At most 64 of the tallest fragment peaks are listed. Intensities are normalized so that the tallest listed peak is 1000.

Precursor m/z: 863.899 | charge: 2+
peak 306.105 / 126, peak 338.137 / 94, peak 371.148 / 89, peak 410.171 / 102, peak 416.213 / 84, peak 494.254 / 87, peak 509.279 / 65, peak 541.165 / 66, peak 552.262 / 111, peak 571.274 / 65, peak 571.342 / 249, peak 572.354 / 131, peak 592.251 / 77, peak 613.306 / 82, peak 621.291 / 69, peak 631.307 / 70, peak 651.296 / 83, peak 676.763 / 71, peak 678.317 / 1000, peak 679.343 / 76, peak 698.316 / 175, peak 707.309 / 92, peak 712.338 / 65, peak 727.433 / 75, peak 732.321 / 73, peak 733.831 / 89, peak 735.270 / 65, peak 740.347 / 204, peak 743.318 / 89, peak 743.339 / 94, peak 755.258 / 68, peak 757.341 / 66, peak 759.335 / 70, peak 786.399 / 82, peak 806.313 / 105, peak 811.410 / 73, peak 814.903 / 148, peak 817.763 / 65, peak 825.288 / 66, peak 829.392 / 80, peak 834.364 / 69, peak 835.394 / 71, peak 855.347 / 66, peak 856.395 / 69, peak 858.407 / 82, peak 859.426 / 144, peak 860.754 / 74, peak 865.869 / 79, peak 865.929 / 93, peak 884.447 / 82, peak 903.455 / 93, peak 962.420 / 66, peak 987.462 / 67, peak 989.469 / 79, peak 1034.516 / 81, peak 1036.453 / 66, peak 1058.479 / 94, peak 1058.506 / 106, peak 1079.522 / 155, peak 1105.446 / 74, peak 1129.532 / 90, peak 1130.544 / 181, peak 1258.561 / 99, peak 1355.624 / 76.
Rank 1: ELEPEAAEEALEN[Deamidated]GPK
Reliability: high
Formula: C73H115N17O31 | Theoretical neutral mass: 1725.7945 Da | Intensity explained: 31% | Bonds covered: 7 of 15 | Species: Homo sapiens | Measured neutral mass: 1725.783 Da | Order not fixed by the main ion series: E1-E3, E9-E12, N13-K16
Marked peaks:
peak 306.105 / 126 unassigned, peak 338.137 / 94 unassigned, peak 371.148 / 89 unassigned, peak 410.171 / 102 unassigned, peak 416.213 / 84 y4, peak 494.254 / 87 unassigned, peak 509.279 / 65 unassigned, peak 541.165 / 66 unassigned, peak 552.262 / 111 unassigned, peak 571.274 / 65 unassigned, peak 571.342 / 249 unassigned, peak 572.354 / 131 unassigned, peak 592.251 / 77 unassigned, peak 613.306 / 82 unassigned, peak 621.291 / 69 y12-17(2+), peak 631.307 / 70 unassigned, peak 651.296 / 83 b6-18, peak 676.763 / 71 unassigned, peak 678.317 / 1000 y13(2+), peak 679.343 / 76 unassigned, peak 698.316 / 175 unassigned, peak 707.309 / 92 unassigned, peak 712.338 / 65 y7-17, peak 727.433 / 75 unassigned, peak 732.321 / 73 unassigned, peak 733.831 / 89 y14-18(2+), peak 735.270 / 65 unassigned, peak 740.347 / 204 b7, peak 743.318 / 89 unassigned, peak 743.339 / 94 unassigned, peak 755.258 / 68 unassigned, peak 757.341 / 66 unassigned, peak 759.335 / 70 unassigned, peak 786.399 / 82 unassigned, peak 806.313 / 105 unassigned, peak 811.410 / 73 unassigned, peak 814.903 / 148 unassigned, peak 817.763 / 65 unassigned, peak 825.288 / 66 unassigned, peak 829.392 / 80 unassigned, peak 834.364 / 69 unassigned, peak 835.394 / 71 unassigned, peak 855.347 / 66 unassigned, peak 856.395 / 69 unassigned, peak 858.407 / 82 y8, peak 859.426 / 144 unassigned, peak 860.754 / 74 unassigned, peak 865.869 / 79 unassigned, peak 865.929 / 93 unassigned, peak 884.447 / 82 unassigned, peak 903.455 / 93 unassigned, peak 962.420 / 66 unassigned, peak 987.462 / 67 y9, peak 989.469 / 79 unassigned, peak 1034.516 / 81 unassigned, peak 1036.453 / 66 unassigned, peak 1058.479 / 94 unassigned, peak 1058.506 / 106 y10, peak 1079.522 / 155 unassigned, peak 1105.446 / 74 unassigned, peak 1129.532 / 90 y11, peak 1130.544 / 181 unassigned, peak 1258.561 / 99 y12, peak 1355.624 / 76 y13.

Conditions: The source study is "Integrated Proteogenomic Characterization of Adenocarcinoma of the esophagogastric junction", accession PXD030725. The sample derives from Homo sapiens. The sample: material: esophagogastric junction tissue. Proteins were proteolysed with trypsin. Analysis was carried out on autoflex.